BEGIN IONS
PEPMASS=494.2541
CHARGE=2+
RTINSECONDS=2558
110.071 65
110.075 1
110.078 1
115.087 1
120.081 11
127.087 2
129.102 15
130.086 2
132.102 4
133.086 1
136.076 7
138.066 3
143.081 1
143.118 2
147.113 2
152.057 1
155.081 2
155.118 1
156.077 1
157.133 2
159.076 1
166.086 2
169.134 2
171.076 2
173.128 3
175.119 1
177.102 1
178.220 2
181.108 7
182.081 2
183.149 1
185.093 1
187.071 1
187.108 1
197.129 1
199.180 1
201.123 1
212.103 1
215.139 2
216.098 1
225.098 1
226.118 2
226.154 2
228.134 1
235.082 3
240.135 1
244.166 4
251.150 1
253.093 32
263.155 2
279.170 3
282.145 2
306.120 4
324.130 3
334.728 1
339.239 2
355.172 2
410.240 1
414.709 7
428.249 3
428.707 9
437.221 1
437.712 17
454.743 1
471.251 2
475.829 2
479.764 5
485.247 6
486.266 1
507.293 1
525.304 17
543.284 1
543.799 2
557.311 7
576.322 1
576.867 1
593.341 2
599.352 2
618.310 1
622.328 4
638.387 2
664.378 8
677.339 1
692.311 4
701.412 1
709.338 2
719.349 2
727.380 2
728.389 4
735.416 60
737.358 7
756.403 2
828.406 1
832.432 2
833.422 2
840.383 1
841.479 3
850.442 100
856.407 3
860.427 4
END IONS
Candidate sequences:
1) HDAARTGFL - 99%
Mods: none
Mass error: +0.3 ppm
Backbone bonds with an ion: 6 of 8
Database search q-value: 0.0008
Source protein: Cyclin-dependent kinase 4 inhibitor D (CDKN2D, P55273)
Protein positions: 79-87
Taxon: Homo sapiens
Measured neutral mass: 986.494 Da
Fragment assignments:
- 132.102: y1
- 279.170: y2
- 593.341: y5
- 664.378: y6
- 735.416: y7
- 850.442: y8
- 253.093: b2
- 324.130: b3
- 709.338: b7
- 355.172: b7++
- 856.407: b8
- 428.707: b8++
- 832.432: y8-H2O
- 833.422: y8-NH3
- 235.082: b2-H2O
- 306.120: b3-H2O
- 692.311: b7-NH3
- 225.098: a2
- 828.406: a8
- 485.247: p-H2O++
- 115.087: internal AA-CO
- 143.081: internal AA
- 159.076: internal TG
- 187.071: internal DA
- 110.071: Imm-H
- 120.081: Imm-F

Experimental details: This one is from Homo sapiens. Sample conditions: extract: HLA-I bound peptides (immunoprecipitation). The workflow contained no protease digestion step. Instrument: Orbitrap Fusion Lumos, HCD.